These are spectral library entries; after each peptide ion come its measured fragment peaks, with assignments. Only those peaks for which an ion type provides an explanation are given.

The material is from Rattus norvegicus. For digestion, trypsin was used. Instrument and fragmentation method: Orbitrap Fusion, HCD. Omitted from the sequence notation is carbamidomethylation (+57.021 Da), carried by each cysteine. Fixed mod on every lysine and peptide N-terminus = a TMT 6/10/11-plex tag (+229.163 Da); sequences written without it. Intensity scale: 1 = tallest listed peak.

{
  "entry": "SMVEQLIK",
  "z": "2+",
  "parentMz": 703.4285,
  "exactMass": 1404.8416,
  "ions": {"230.170": [1.00, "whole tag"],"240.097": [0.04, "internal-EQ-H2O"],"242.150": [0.03, "internal-QL"],"258.108": [0.04, "internal-EQ"],"289.207": [0.13, "a1"],"317.202": [0.24, "b1"],"357.177": [0.06, "internal-VEQ"],"376.276": [0.46, "y1"],"420.248": [0.16, "a2"],"448.243": [0.38, "b2"],"489.360": [0.19, "y2"],"519.317": [0.16, "a3"],"547.312": [0.21, "b3"],"602.444": [0.11, "y3"],"648.361": [0.05, "a4"],"676.355": [0.37, "b4"],"730.503": [0.08, "y4"],"776.418": [0.06, "a5"],"804.414": [0.41, "b5"],"841.536": [0.03, "y5-H2O"],"859.546": [0.10, "y5"],"889.503": [0.04, "a6"],"917.498": [0.21, "b6"],"958.608": [0.03, "y6"],"1030.580": [0.07, "b7"],"1089.652": [0.04, "y7"]}
}
Reliability: 99%

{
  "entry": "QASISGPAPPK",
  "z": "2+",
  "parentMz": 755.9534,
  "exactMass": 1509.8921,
  "ions": {"226.118": [0.04, "internal-GPA"],"230.170": [0.89, "whole tag"],"242.113": [0.04, "internal-SGP"],"313.150": [0.04, "internal-SGPA"],"330.234": [0.24, "a1"],"358.229": [0.59, "b1"],"376.276": [0.87, "y1"],"401.272": [0.09, "a2"],"429.266": [0.31, "b2"],"473.329": [0.49, "y2"],"488.304": [0.14, "a3"],"498.287": [0.12, "b3-H2O"],"516.298": [0.67, "b3"],"552.371": [0.05, "y3-H2O"],"570.381": [1.00, "y3"],"601.388": [0.16, "a4"],"611.371": [0.07, "b4-H2O"],"629.382": [0.26, "b4"],"641.419": [0.07, "y4"],"688.417": [0.03, "a5"],"698.405": [0.03, "b5-H2O"],"716.414": [0.21, "b5"],"738.471": [0.05, "y5"],"773.435": [0.31, "b6"],"795.493": [0.05, "y6"],"870.486": [0.07, "b7"],"871.492": [0.07, "b7 13C"],"882.526": [0.08, "y7"],"883.526": [0.08, "y7 13C"],"913.530": [0.17, "a8"],"941.524": [0.16, "b8"]}
}
Reliability: 99%

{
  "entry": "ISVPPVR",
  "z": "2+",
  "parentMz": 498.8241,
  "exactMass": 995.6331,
  "ions": {"157.108": [0.02, "y1-H2O"],"158.092": [0.06, "y1-NH3"],"167.118": [0.01, "internal-PP-CO"],"169.133": [0.05, "internal-VP-CO"],"175.119": [0.46, "y1"],"195.113": [0.02, "internal-PP"],"197.128": [0.04, "internal-VP"],"230.170": [0.43, "whole tag"],"257.161": [0.02, "y2-NH3"],"274.188": [0.01, "y2"],"294.181": [0.08, "internal-VPP"],"315.260": [0.13, "a1"],"343.255": [0.13, "b1"],"354.214": [0.14, "y3-NH3"],"371.241": [0.03, "y3"],"402.292": [0.03, "a2"],"412.276": [0.07, "b2-H2O"],"430.287": [0.47, "b2"],"450.282": [0.02, "y4-H2O"],"451.266": [0.52, "y4-NH3"],"468.293": [0.32, "y4"],"489.819": [0.02, "prec-H2O 2+"],"501.360": [0.20, "a3"],"511.345": [0.13, "b3-H2O"],"529.355": [1.00, "b3"],"550.335": [0.02, "y5-NH3"],"567.361": [0.06, "y5"],"626.408": [0.04, "b4"],"654.393": [0.28, "y6"],"794.532": [0.02, "a6"],"822.530": [0.02, "b6"]}
}
Reliability: 99%